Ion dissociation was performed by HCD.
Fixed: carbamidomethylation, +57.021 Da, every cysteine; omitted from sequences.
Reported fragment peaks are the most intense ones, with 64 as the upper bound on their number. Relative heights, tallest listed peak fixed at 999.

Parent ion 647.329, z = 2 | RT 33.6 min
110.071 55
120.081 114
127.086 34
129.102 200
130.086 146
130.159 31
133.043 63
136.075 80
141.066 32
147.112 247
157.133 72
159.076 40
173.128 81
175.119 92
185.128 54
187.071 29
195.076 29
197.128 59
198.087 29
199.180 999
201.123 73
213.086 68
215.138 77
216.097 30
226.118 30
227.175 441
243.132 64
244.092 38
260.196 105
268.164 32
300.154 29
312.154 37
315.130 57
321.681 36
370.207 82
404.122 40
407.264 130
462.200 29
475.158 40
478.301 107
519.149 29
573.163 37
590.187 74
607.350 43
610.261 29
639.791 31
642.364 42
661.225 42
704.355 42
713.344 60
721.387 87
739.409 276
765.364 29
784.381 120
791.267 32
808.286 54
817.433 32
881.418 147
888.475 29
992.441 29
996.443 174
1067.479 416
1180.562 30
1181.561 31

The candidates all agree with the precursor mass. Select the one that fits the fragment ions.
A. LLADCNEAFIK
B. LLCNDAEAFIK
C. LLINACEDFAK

Final answer: A, LLADCNEAFIK. The matched b and y ions number 10 for A, 8 for B and 4 for C.

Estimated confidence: confident
Labelled peaks: 120.081 = imm. F, 129.102 = y(1)-18, 130.086 = y(1)-17, 133.043 = imm. C(cam), 147.112 = y(1), 157.133 = int(LA-28), 159.076 = int(AD-28), 185.128 = int(LA), 187.071 = int(AD), 199.180 = a(2), 216.097 = int(NE-28), 227.175 = b(2), 244.092 = int(NE), 260.196 = y(2), 300.154 = int(LAD), 315.130 = int(NEA), 404.122 = int(CNE), 407.264 = y(3), 462.200 = int(NEAF), 475.158 = int(CNEA), 478.301 = y(4), 519.149 = int(DCNE), 704.355 = y(6)-17, 721.387 = y(6), 881.418 = y(7), 996.443 = y(8), 1067.479 = y(9), 1180.562 = y(10), 1181.561 = y(10) isotope